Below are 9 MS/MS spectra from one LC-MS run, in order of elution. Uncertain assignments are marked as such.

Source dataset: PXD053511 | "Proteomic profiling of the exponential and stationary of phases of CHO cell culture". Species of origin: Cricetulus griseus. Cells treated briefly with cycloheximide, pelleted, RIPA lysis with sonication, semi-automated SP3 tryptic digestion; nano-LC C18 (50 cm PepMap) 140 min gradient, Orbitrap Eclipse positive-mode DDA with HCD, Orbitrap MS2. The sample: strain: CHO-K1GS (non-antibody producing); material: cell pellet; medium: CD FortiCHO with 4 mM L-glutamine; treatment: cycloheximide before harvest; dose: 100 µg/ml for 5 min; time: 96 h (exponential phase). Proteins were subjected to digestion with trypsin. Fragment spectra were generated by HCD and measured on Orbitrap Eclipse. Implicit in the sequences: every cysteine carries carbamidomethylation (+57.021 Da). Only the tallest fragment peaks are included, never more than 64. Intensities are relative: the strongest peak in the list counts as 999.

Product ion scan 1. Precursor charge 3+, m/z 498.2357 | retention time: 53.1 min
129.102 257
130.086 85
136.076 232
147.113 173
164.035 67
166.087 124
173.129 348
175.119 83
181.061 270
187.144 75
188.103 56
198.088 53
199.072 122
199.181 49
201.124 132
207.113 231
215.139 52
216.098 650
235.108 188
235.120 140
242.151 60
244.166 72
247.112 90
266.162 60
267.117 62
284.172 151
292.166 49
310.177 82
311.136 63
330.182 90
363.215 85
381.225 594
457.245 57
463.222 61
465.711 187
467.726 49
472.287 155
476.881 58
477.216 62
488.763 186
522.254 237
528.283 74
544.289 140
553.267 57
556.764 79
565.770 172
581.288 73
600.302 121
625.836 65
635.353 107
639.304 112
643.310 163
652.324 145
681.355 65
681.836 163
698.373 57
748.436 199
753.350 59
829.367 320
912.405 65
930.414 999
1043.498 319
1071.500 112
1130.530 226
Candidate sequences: {"SQFSLTN[Ammonia-loss]GMYPHK": "70%"}
Measured neutral mass: 1491.685 Da
Interpreted peaks: 129.102 y1-H2O, 130.086 y1-NH3, 136.076 imm(Y), 147.113 y1, 173.129 int. SL-CO, 187.144 int. LT-CO, 188.103 a2, 198.088 b2-H2O, 199.072 b2-NH3, 201.124 int. SL, 207.113 int. FS-CO, 215.139 int. LT, 216.098 b2, 235.108 int. FS, 235.120 int. PH, 266.162 y2-H2O, 284.172 y2, 363.215 y3-H2O, 381.225 y3, 465.711 y8++, 522.254 y9++, 544.289 y4, 556.764 y10-H2O++, 565.770 y10++, 639.304 y11++, 829.367 y7, 912.405 y8-H2O, 930.414 y8, 1043.498 y9, 1130.530 y10

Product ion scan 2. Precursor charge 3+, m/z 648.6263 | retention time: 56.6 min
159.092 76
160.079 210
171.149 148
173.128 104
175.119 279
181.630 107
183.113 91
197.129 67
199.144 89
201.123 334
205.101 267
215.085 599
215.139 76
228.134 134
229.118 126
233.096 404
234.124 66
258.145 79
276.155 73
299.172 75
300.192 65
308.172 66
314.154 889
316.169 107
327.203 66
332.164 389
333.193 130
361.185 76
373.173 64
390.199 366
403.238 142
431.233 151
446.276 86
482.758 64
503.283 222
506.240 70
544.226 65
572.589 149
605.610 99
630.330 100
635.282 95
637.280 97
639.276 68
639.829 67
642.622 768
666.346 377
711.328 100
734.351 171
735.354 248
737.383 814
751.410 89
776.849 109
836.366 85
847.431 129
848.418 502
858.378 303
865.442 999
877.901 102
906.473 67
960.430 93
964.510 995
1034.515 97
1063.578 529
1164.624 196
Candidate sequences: none found
Measured neutral mass: 1942.857 Da

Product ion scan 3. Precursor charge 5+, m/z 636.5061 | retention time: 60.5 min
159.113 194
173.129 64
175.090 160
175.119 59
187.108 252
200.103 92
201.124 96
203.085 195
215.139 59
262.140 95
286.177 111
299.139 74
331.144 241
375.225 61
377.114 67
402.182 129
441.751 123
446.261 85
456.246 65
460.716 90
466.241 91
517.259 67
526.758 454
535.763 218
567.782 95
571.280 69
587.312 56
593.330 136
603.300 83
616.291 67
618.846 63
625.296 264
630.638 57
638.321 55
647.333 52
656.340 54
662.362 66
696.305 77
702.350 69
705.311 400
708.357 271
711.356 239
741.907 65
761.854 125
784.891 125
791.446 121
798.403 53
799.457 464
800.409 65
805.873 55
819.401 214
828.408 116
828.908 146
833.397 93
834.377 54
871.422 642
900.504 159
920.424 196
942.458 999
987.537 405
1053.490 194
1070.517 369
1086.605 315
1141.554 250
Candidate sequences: {"LSLQDKPEHGSTQFSLCDTLSTEHGFSR at M+1": "99%"}
Modifications: only the fixed ones; Elemental formula: C135H209N39O48S; Calculated mass: 3176.4833 Da; Share of listed intensity explained: 29%; Bonds covered: 15 of 27; Measured neutral mass: 3177.494 Da (M+1 peak)
Interpreted peaks: 173.129 a2, 175.119 y1, 201.124 b2, 377.114 int. CDT, 456.246 b8++, 460.716 y8++, 466.241 y4, 517.259 y9++, 567.782 y10++, 603.300 y5, 616.291 y11-H2O++, 625.296 y11++, 638.321 b12-H2O++, 647.333 b12++, 696.305 y12-H2O++, 702.350 b13-H2O++, 705.311 y12++, 711.356 b13++, 761.854 y13++, 784.891 b14++, 819.401 b15-H2O++, 828.408 b15++, 828.908 b15++ isotope, 833.397 y7, 920.424 y8

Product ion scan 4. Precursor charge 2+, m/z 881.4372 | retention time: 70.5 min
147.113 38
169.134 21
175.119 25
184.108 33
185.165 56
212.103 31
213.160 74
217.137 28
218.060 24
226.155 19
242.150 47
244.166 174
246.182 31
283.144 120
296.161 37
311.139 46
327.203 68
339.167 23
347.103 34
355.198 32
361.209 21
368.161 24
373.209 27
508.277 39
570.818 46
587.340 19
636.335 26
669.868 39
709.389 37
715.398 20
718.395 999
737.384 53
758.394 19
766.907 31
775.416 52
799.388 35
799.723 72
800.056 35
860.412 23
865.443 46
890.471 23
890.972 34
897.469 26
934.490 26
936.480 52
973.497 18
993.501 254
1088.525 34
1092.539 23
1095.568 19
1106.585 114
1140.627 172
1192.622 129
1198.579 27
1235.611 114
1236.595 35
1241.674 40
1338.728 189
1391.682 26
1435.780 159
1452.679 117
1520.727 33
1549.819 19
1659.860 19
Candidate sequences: {"IQEGVFDINNEAN[Deamidated]GIK": "55%", "IQEGVFDINN[Deamidated]EANGIK": "15%", "IQEGVFDIN[Deamidated]NEANGIK": "15%"}
Measured neutral mass: 1760.860 Da
Interpreted peaks under the best match: 147.113 y1, 242.150 b2, 860.412 y8, 973.497 y9, 1088.525 y10, 1391.682 y13, 1520.727 y14

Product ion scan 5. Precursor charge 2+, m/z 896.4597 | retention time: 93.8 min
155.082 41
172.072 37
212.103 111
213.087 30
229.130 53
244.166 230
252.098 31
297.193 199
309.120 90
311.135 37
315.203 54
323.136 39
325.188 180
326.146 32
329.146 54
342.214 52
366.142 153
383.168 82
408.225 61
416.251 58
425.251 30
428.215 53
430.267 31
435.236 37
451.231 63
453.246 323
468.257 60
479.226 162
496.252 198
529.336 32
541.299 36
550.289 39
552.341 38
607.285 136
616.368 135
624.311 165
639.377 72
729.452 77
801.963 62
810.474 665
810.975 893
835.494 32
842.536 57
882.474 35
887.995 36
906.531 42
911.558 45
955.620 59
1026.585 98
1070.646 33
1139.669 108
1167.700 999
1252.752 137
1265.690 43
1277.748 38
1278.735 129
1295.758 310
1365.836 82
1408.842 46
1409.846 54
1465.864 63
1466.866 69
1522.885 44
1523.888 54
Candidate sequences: {"PDAGWGNLVYVVNYPK": "30%"}
Measured neutral mass: 1790.905 Da
Interpreted peaks: 213.087 b2, 244.166 y2, 323.136 b4-H2O, 882.474 y7, 1265.690 y11

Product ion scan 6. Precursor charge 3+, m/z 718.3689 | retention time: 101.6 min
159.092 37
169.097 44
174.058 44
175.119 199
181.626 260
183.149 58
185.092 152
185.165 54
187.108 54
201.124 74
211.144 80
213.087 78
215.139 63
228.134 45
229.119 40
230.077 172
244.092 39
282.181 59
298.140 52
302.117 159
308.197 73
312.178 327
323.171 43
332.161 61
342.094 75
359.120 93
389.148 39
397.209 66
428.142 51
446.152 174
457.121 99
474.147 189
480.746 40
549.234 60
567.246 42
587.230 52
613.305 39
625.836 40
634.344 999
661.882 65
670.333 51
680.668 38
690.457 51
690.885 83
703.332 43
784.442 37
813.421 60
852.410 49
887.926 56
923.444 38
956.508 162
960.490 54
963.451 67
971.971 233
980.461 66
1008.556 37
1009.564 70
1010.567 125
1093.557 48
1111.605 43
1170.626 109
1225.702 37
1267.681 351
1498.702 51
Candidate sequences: {"NN[Deamidated]EDISVIPPLFTVSVDHR": "80%", "N[Deamidated]NEDISVIPPLFTVSVDHR": "20%"}
Measured neutral mass: 2152.085 Da
Interpreted peaks under the best match: 169.097 int. SV-H2O, 175.119 y1, 183.149 int. IP-CO, 187.108 int. SV, 201.124 int. IS, 211.144 int. IP, 229.119 int. DI, 230.077 b2, 308.197 int. IPP, 312.178 y2, 342.094 b3-NH3, 359.120 b3, 446.152 a4, 457.121 b4-NH3, 474.147 b4, 480.746 y8++, 587.230 b5, 613.305 y5, 625.836 y11-NH3++, 634.344 y11++, 690.885 y12++, 813.421 y7, 960.490 y8, 1170.626 y10, 1267.681 y11

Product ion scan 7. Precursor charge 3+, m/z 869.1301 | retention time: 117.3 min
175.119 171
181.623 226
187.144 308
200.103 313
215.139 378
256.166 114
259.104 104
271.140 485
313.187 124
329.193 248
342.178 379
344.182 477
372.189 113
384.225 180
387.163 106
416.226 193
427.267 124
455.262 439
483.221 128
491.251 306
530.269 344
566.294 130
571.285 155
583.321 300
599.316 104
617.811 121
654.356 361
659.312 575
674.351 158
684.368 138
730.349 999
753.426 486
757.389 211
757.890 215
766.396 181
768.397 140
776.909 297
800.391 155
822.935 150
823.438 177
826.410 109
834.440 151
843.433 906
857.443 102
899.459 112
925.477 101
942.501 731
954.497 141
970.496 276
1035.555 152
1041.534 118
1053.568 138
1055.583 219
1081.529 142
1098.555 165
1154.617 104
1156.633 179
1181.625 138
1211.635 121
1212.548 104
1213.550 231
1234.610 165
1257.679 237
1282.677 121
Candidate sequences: {"TLEFPFVNGSAAITTLVLAENSPGR at M+1": "99%"}
Modifications: none; Elemental formula: C117H186N30O37; Calculated mass: 2603.3595 Da; Share of listed intensity explained: 51%; Bonds covered: 16 of 24; Measured neutral mass: 2604.368 Da (M+1 peak)
Interpreted peaks: 175.119 y1, 187.144 a2, 200.103 y4-NH3++, 215.139 b2, 256.166 int. AAI, 259.104 int. NGS, 271.140 int. VNG, 329.193 y3, 344.182 b3, 416.226 y4, 491.251 b4, 530.269 y5, 659.312 y6, 730.349 y7, 826.410 y8-NH3, 834.440 b7, 843.433 y8, 925.477 y9-NH3, 942.501 y9, 1055.583 y10, 1156.633 y11, 1234.610 b12, 1257.679 y12

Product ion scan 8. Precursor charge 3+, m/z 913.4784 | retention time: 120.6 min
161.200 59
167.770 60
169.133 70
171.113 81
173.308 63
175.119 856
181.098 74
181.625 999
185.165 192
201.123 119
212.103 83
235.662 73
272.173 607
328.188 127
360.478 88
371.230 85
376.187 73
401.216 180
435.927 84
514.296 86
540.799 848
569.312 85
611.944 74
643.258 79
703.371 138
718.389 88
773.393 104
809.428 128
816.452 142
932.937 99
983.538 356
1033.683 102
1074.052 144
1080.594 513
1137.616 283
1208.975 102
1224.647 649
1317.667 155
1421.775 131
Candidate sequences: {"LVDLDFLGTLDDPVSGPPLCVLEPR at M+1": "99%"}
Modifications: only the fixed ones; Elemental formula: C123H197N29O39S; Calculated mass: 2736.4044 Da; Share of listed intensity explained: 66%; Bonds covered: 13 of 24; Measured neutral mass: 2737.413 Da (M+1 peak)
Interpreted peaks: 171.113 int. LG, 175.119 y1, 185.165 a2, 272.173 y2, 328.188 b3, 376.187 int. LDF, 401.216 y3, 514.296 y4, 540.799 y9++, 569.312 y10++, 703.371 b6, 773.393 y6, 816.452 b7, 983.538 y8, 1080.594 y9, 1137.616 y10, 1224.647 y11, 1317.667 b12

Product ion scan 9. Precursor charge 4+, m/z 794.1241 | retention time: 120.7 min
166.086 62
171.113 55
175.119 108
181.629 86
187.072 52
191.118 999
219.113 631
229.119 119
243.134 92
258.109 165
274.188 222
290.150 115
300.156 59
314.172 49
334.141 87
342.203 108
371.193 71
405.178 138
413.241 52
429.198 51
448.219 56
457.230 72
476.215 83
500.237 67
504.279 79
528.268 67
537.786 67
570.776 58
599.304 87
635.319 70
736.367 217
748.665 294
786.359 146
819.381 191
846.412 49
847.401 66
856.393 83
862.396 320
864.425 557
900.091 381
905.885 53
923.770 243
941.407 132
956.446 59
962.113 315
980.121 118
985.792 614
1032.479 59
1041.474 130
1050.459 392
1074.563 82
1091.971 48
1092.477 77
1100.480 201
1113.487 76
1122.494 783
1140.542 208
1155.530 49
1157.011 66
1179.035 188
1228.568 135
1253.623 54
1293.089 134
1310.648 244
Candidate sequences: {"AFADALEVIPMALSENSGMNPIQTMTEVR, carrying a calcium ion in place of two protons (+37.947 Da) at an undetermined site": "90%"}
Measured neutral mass: 3172.467 Da
Interpreted peaks: 175.119 y1, 187.072 int. AD, 191.118 a2, 219.113 b2, 229.119 int. EV, 243.134 int. LE, 258.109 int. ADA, 274.188 y2, 290.150 b3, 300.156 int. DAL, 314.172 int. ALE, 334.141 int. FAD, 342.203 int. LEV, 371.193 int. ADAL, 405.178 b4, 413.241 int. ALEV, 429.198 int. DALE, 448.219 a5, 476.215 b5, 504.279 y4, 537.786 y9++, 635.319 y5, 736.367 y6, 846.412 y7-H2O, 847.401 y7-NH3, 864.425 y7, 1074.563 y9, 1113.487 y20-H2O++, 1122.494 y20++, 1179.035 y21++, 1228.568 y22++, 1293.089 y23++